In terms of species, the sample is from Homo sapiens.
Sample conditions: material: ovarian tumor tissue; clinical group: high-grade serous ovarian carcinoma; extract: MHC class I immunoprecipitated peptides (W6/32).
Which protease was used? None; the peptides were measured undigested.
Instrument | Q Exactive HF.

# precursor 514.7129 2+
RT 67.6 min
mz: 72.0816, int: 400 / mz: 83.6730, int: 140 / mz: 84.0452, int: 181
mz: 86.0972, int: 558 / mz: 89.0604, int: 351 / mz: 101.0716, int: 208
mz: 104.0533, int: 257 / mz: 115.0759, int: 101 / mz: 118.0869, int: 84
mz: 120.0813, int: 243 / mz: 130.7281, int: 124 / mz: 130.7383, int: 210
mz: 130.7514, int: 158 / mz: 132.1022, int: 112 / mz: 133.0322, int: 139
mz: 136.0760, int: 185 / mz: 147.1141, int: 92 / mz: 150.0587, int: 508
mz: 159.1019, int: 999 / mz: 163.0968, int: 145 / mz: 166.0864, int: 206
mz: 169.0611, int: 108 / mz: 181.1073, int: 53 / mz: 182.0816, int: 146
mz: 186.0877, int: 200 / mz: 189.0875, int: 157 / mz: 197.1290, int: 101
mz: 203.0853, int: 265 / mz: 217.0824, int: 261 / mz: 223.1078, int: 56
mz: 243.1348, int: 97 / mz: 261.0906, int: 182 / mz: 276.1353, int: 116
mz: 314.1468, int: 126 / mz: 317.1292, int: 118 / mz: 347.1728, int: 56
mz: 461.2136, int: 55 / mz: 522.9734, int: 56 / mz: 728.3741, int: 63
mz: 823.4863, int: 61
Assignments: 150.06 = y1 +M | 186.09 = b2 +GQ | 314.15 = b3 +Q | 461.21 = b4 +F | 261.09 = y2-H2O | 169.06 = b2-NH3 | 347.17 = int(QFA) | 84.05 = Imm-E-H2O | 101.07 = Imm-Q | 104.05 = Imm-M | 120.08 = Imm-F
Potential peptides: {"GQQFAMSEM": "confident, 99%"}
Mods: none
Calculated mass: 1027.4103 Da
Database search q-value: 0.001
Protein's organism: Homo sapiens
Precursor neutral mass: 1027.411 Da
Order taken from the database: G1-Q2, A5-E8